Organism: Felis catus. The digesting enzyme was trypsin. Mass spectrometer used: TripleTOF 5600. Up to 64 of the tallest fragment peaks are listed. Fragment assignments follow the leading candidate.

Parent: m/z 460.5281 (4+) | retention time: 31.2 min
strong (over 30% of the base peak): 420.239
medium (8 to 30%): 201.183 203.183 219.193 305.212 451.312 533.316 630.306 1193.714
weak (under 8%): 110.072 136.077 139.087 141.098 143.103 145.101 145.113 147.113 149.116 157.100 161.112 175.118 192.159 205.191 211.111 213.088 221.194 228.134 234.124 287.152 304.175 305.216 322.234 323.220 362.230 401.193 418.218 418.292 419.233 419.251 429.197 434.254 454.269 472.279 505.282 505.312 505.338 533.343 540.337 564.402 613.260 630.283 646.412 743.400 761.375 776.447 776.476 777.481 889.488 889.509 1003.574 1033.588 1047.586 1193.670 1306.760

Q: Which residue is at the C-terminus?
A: Lysine, i.e. K.

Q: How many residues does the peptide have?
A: Residue count: 10.

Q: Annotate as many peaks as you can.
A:
- 451.31: y1
- 564.40: y2
- 776.48: y4
- 540.34: y6 2+
- 1193.71: y7
- 1306.76: y8
- 420.24: b1
- 533.32: b2
- 646.41: b3
- 889.51: b5-H2O
- 505.34: a2
- 213.09: int(PD)
- 228.13: int(LN)
- 304.18: int(FR)
- 418.22: int(NFR)
- 305.21: cleaved tag

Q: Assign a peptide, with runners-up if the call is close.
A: (+304.21)-DLLNFRPDLK(+304.21) - 99%

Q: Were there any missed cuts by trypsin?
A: None.